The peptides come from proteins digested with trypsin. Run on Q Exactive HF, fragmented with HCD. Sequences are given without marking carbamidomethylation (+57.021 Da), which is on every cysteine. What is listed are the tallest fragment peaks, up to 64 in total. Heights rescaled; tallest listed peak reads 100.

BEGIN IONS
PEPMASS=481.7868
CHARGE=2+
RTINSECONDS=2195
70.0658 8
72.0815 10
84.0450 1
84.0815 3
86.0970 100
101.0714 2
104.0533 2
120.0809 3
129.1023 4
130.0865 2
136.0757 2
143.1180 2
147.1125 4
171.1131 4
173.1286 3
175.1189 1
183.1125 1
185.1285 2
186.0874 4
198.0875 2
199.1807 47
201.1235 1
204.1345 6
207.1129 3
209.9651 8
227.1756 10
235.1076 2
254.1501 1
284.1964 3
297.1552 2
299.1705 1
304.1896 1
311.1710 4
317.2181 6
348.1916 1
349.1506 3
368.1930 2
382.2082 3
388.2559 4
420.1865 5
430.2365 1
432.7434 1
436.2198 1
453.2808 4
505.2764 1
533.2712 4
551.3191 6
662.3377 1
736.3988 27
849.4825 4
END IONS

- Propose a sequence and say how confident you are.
  LLGQYALGK
P(correct): 99%
Other possibilities: none

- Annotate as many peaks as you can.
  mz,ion
84.0450,Imm-Q-NH3
84.0815,Imm-K-NH3
86.0970,Imm-L/I
101.0714,Imm-Q
129.1023,y1-H2O+
130.0865,y1-NH3+
136.0757,Imm-Y
143.1180,LG-CO internal
147.1125,y1+
171.1131,LG internal
185.1285,AL internal
186.0874,GQ internal
199.1807,a2+
204.1345,y2+
207.1129,YA-CO internal
227.1756,b2+
235.1076,YA internal
284.1964,b3+
299.1705,LGQ internal
317.2181,y3+
348.1916,YAL internal
349.1506,GQY internal
388.2559,y4+
420.1865,GQYA internal
551.3191,y5+
736.3988,y7+
849.4825,y8+

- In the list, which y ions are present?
  y1, y2, y3, y4, y5, y7 and y8.

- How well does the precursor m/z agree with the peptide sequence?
  Calc. m/z 481.7871, error -0.6 ppm.